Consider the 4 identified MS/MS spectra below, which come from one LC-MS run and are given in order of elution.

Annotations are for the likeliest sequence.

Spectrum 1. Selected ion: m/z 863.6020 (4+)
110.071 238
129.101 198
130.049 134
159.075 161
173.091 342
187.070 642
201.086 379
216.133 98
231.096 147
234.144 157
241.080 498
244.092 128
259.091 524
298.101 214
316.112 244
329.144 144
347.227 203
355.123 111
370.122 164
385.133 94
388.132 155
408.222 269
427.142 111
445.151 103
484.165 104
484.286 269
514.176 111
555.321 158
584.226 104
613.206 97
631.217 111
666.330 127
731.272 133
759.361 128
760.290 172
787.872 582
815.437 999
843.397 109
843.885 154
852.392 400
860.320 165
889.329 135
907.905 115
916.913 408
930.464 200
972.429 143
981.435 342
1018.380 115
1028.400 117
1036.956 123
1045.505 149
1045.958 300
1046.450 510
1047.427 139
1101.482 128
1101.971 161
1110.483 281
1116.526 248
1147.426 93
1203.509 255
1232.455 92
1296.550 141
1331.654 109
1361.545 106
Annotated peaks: 234.144 is y2+ | 347.227 is y3+ | 484.286 is y4+ | 555.321 is y5+ | 815.437 is y7+ | 408.222 is y7++ | 930.464 is y8+ | 1116.526 is y10+ | 1331.654 is y12+ | 666.330 is y12++ | 759.361 is y14++ | 787.872 is y15++ | 852.392 is y16++ | 916.913 is y17++ | 981.435 is y18++ | 1045.958 is y19++ | 1110.483 is y20++ | 1203.509 is y22++ | 1296.550 is y24++ | 201.086 is b2+ | 329.144 is b3+ | 860.320 is b8+ | 1232.455 is b12+ | 129.101 is y1-H2O+ | 216.133 is y2-H2O+ | 843.885 is y16-NH3++ | 907.905 is y17-H2O++ | 972.429 is y18-H2O++ | 1036.956 is y19-H2O++ | 1101.971 is y20-NH3++ | 584.226 is b6-H2O+ | 173.091 is a2+ | 159.075 is int. EG-CO | 187.070 is int. EG | 231.096 is int. EE-CO | 241.080 is int. EE-H2O | 244.092 is int. GEG | 259.091 is int. EE | 298.101 is int. EEG-H2O | 316.112 is int. EEG | 370.122 is int. EEE-H2O | 388.132 is int. EEE | 445.151 is int. EEEG | 110.071 is imm H
Possible identities:
#1 AEQGSEEEGEGEEEEEEGGESKADDPYAHLSK 99%
Monoisotopic mass: 3450.3979 Da
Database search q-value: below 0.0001
Protein: ATP-binding cassette sub-family F member 1 (ABCF1, Q8NE71)
Position in protein: 224-255
Observed mass: 3450.379 Da
Residues the ladder does not order: A1-E2, G4-E8, G9-E10, G11-E12, G19-E20, S21-K22, A23-D24, P26-Y27, S31-K32

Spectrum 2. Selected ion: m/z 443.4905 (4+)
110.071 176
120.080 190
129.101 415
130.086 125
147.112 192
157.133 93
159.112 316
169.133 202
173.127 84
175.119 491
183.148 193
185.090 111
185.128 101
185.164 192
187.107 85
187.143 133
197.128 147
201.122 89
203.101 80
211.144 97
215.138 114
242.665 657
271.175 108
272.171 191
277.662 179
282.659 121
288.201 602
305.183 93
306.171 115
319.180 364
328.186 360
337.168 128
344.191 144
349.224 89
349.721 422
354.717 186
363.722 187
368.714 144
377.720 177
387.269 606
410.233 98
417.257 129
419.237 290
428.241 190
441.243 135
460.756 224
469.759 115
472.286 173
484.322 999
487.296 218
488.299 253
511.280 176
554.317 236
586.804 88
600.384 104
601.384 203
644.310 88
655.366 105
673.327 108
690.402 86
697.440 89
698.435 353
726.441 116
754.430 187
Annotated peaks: 175.119 is y1+ | 288.201 is y2+ | 387.269 is y3+ | 484.322 is y4+ | 242.665 is y4++ | 417.257 is b3+ | 554.317 is b4+ | 277.662 is b4++ | 655.366 is b5+ | 328.186 is b5++ | 754.430 is b6+ | 377.720 is b6++ | 428.241 is b7++ | 586.804 is b10++ | 644.310 is b11++ | 271.175 is y2-NH3+ | 319.180 is b5-H2O++ | 368.714 is b6-H2O++ | 419.237 is b7-H2O++ | 469.759 is b8-H2O++ | 726.441 is a6+ | 169.133 is int. PV-CO | 173.127 is int. TV-CO | 185.090 is int. TT-H2O | 197.128 is int. PV | 201.122 is int. TV | 203.101 is int. TT | 110.071 is imm H | 120.080 is imm F
Possible identities:
#1 RIFHTVTTTDDPVIR 99%
Monoisotopic mass: 1769.9424 Da
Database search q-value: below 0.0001
Protein: Eukaryotic translation initiation factor 3 subunit D (EIF3D, O15371)
Position in protein: 222-236
Observed mass: 1769.933 Da
Residues the ladder does not order: R1-F3, T8-D10

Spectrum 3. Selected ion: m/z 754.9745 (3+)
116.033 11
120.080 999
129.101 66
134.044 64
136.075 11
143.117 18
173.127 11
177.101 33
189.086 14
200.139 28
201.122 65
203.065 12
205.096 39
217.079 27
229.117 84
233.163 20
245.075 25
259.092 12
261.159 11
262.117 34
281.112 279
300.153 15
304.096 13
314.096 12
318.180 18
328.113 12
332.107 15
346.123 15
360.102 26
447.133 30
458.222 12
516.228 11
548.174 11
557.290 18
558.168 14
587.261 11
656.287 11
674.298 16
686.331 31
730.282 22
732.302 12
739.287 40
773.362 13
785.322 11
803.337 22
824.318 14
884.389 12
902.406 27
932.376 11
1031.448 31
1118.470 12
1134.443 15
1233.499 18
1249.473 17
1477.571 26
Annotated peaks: 134.044 is y1+ | 281.112 is y2+ | 229.117 is b2+ | 300.153 is b3+ | 557.290 is b5+ | 686.331 is b6+ | 773.362 is b7+ | 902.406 is b8+ | 1031.448 is b9+ | 516.228 is b9++ | 1118.470 is b10+ | 1233.499 is b11+ | 1477.571 is b13+ | 739.287 is b13++ | 116.033 is y1-H2O+ | 884.389 is b8-H2O+ | 730.282 is b13-H2O++ | 824.318 is b15-H2O++ | 201.122 is a2+ | 177.101 is int. GF-CO | 189.086 is int. ES-CO | 200.139 is int. AK | 203.065 is int. SD | 205.096 is int. GF | 217.079 is int. ES | 233.163 is int. LF-CO | 245.075 is int. DE | 259.092 is int. EE | 261.159 is int. LF | 262.117 is int. GFG | 304.096 is int. DMG | 314.096 is int. ESD-H2O | 318.180 is int. FGL | 328.113 is int. EES-H2O | 332.107 is int. ESD | 346.123 is int. EES | 360.102 is int. DED | 447.133 is int. SDED | 458.222 is int. EAKE | 120.080 is imm F
Possible identities:
#1 VEAKEESEESDEDMGFGLFD 99%
Monoisotopic mass: 2261.9158 Da
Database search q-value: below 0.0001
Observed mass: 2261.902 Da
Residues the ladder does not order: V1-E2, K4-E5, E12-D13, M14-L18

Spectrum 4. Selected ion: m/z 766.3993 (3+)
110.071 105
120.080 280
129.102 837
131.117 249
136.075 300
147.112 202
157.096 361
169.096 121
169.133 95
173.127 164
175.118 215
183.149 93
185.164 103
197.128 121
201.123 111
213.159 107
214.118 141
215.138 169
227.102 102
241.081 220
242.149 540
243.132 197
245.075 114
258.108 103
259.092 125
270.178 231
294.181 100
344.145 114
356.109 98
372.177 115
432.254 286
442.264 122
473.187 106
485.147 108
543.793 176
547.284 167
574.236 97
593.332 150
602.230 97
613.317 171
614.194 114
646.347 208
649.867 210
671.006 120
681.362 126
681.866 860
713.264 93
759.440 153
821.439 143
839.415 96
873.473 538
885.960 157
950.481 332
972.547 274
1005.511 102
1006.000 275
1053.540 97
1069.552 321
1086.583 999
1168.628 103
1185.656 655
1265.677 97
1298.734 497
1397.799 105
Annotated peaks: 175.118 is y1+ | 432.254 is y3+ | 547.284 is y4+ | 646.347 is y5+ | 759.440 is y6+ | 873.473 is y7+ | 972.547 is y8+ | 1086.583 is y9+ | 543.793 is y9++ | 1185.656 is y10+ | 593.332 is y10++ | 1298.734 is y11+ | 649.867 is y11++ | 1397.799 is y12+ | 821.439 is y14++ | 885.960 is y15++ | 950.481 is y16++ | 157.096 is b2+ | 270.178 is b3+ | 1069.552 is y9-NH3+ | 1168.628 is y10-NH3+ | 1005.511 is y17-H2O++ | 1006.000 is y17-NH3++ | 129.102 is a2+ | 185.164 is int. VL-CO | 213.159 is int. VL | 214.118 is int. VN | 241.081 is int. EE-H2O | 242.149 is int. LQ | 245.075 is int. ED | 258.108 is int. QE | 259.092 is int. EE | 344.145 is int. EDV | 473.187 is int. EEDV
Possible identities:
#1 GVLQEEEDVLVNVNLVDKER 99%
Monoisotopic mass: 2296.1911 Da
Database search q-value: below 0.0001
Protein: U4/U6.U5 tri-snRNP-associated protein 1 (SART1, O43290)
Position in protein: 280-299
Observed mass: 2296.176 Da
Residues the ladder does not order: G1-V2, E7-D8, K18-E19

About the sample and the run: The sample is from Homo sapiens. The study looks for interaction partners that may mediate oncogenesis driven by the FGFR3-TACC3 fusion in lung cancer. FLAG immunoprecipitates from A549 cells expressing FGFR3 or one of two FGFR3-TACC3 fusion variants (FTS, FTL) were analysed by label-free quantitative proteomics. Recorded for this sample: strain: A549; material: cell lysate immunoprecipitate; extract: anti-FLAG immunoprecipitation. Peptides were generated by digestion with trypsin. Spectra were recorded on Orbitrap Exploris 480 using HCD fragmentation.